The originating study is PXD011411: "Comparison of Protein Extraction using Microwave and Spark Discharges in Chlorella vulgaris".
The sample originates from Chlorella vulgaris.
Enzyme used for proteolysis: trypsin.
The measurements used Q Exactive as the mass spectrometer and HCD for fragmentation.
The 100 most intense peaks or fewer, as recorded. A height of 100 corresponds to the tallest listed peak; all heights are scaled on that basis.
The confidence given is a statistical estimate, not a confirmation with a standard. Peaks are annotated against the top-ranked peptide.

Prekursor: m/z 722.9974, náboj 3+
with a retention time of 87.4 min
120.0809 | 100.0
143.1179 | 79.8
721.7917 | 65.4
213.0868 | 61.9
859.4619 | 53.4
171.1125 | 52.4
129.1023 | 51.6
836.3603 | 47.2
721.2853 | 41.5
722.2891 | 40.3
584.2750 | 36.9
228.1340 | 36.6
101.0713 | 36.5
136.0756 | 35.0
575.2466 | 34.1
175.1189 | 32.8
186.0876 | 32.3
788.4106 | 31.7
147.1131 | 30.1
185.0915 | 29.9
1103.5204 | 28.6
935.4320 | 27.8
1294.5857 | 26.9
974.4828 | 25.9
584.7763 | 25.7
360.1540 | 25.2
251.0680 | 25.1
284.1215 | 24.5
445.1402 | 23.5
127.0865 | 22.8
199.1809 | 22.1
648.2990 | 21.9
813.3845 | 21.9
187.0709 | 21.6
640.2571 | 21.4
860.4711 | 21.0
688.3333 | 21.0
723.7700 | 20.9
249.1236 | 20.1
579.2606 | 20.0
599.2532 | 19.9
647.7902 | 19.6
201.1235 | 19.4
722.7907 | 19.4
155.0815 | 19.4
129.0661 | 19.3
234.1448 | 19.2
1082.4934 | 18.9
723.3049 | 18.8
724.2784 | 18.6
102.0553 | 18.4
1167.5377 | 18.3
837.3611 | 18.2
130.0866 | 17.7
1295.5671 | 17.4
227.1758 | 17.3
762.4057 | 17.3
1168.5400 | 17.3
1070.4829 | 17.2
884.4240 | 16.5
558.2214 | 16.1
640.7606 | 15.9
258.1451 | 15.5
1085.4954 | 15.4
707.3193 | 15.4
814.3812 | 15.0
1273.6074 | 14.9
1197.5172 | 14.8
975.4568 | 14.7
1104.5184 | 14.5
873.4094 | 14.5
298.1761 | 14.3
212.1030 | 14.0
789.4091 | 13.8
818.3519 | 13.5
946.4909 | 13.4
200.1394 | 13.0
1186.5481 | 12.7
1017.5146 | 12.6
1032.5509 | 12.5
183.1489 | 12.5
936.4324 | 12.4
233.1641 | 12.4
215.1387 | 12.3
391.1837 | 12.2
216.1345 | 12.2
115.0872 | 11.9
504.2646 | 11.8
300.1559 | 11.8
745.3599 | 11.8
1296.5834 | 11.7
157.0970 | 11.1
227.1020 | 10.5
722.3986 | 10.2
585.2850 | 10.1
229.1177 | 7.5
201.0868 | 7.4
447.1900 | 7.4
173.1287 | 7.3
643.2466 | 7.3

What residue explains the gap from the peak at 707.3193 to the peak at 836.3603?
A difference of 129.0410 is observed; it matches glutamate (E), residue mass 129.0426.

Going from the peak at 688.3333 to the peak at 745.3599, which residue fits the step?
The distance between the peaks is 57.0266, which fits the residue mass of glycine (G), 57.0215.

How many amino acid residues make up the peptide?
19 residues.

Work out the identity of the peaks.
{"120.0809": "Imm-F", "129.1023": "y1-H2O", "836.3603": "y7", "101.0713": "a1", "575.2466": "b5", "147.1131": "y1", "935.4320": "y8", "1294.5857": "y11", "360.1540": "int(PDF)", "445.1402": "b4-NH3", "688.3333": "b6", "579.2606": "y5", "647.7902": "y11(2+)", "234.1448": "y2", "1082.4934": "y9", "102.0553": "Imm-E", "837.3611": "y7+i", "130.0866": "y1-NH3", "558.2214": "b5-NH3", "1085.4954": "b10", "707.3193": "y6", "1197.5172": "y10", "873.4094": "b8", "212.1030": "b2-CH4SO", "818.3519": "y7-H2O", "936.4324": "y8+i", "216.1345": "y2-H2O", "300.1559": "int(GEL)", "745.3599": "b7", "447.1900": "int(M[+15.9949]GEL)"}

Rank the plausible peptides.
QM[+15.9949]GELIGQPDFVEQSEESK
Match confidence: near certain, 99%
Likely co-fragmented peptide: GIGLEDAGVQLDEK, charge 2, m/z 722.37; its peaks: b2 171.1125, b3 228.1340, y3 391.1837, y4 504.2646, b6 585.2850, y7 788.4106, y9 974.4828, y10 1103.5204